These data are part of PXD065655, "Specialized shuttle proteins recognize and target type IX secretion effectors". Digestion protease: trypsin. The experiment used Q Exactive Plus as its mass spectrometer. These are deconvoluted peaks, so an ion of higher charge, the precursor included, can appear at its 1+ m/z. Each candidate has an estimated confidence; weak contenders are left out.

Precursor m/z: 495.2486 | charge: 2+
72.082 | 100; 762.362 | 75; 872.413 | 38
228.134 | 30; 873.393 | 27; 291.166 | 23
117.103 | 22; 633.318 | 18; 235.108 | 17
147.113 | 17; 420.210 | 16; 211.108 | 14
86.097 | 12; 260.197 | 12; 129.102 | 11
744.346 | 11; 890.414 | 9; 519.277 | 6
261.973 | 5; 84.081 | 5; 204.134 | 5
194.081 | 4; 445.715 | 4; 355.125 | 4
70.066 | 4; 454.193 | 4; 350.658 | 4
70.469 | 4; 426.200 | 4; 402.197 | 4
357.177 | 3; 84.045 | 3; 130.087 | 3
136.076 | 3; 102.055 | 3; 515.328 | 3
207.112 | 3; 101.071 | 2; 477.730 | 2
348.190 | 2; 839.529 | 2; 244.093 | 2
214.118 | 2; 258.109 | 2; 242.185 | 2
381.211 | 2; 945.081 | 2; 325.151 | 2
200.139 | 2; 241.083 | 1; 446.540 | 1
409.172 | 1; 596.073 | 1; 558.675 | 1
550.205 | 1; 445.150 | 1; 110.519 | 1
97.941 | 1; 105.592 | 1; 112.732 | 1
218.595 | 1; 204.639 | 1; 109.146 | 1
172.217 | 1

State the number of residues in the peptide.
A total of 9 residues.

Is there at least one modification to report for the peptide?
No, nothing to report.

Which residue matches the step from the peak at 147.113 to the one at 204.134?
Peak-to-peak difference 57.021; matches glycine (G), residue mass 57.021.

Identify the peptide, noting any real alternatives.
VQENVESGK (very strong, 99%)

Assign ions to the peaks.
147.113 y1 | 204.134 y2 | 291.166 y3 | 420.210 y4 | 519.277 y5 | 633.318 y6 | 762.362 y7 | 890.414 y8 | 445.715 y8^2 | 228.134 b2 | 357.177 b3 | 129.102 y1-18 | 130.087 y1-17 | 402.197 y4-18 | 744.346 y7-18 | 872.413 y8-18 | 873.393 y8-17 | 211.108 b2-17 | 454.193 b4-17 | 200.139 a2 | 214.118 NV internal | 244.093 EN internal | 258.109 QE internal | 72.082 imm. V | 84.045 imm. E-18 | 84.081 imm. K-17 | 101.071 imm. Q | 102.055 imm. E

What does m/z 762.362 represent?
Peak m/z 762.362 -> y7: the last 7 residues (ENVESGK), charge 1+.

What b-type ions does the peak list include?
b2 and b3.

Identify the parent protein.
Small ribosomal subunit protein uS19 (rpsS, A5FMZ6), residues 19 to 27.

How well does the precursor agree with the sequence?
Referenced to the computed m/z of 495.2485, the error is +0.1 ppm.